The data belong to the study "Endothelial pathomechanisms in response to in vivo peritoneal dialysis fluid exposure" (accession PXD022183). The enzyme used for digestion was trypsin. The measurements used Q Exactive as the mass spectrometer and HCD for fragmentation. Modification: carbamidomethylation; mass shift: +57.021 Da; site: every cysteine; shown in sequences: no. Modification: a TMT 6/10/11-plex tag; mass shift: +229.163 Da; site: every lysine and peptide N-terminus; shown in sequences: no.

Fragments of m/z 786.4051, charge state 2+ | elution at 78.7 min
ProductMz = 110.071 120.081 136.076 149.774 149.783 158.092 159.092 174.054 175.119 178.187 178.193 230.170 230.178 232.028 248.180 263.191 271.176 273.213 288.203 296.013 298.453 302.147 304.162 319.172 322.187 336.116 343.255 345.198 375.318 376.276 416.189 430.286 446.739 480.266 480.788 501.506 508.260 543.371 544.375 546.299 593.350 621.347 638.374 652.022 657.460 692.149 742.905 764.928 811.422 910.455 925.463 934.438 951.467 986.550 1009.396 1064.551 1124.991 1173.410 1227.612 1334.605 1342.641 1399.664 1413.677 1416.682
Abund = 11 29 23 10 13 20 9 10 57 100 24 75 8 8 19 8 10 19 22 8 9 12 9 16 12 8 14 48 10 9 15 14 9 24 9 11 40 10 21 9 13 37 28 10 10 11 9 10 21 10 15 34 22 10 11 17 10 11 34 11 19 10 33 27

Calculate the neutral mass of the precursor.
1570.796 Da, obtained as 2 × (m/z − 1.00728).

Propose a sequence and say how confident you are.
1. DYIW[+3.9949]NTLNSGR (fairly confident)

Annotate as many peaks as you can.
175.12 → y1+
319.17 → y3+
546.30 → y5+
951.47 → y8+
1064.55 → y9+
1227.61 → y10+
345.20 → b1+
508.26 → b2+
621.35 → b3+
811.42 → b4+
925.46 → b5+
158.09 → y1-NH3+
302.15 → y3-NH3+
416.19 → y4-NH3+
934.44 → y8-NH3+
480.27 → a2+
593.35 → a3+
136.08 → Y immonium
159.09 → W immonium
230.17 → whole tag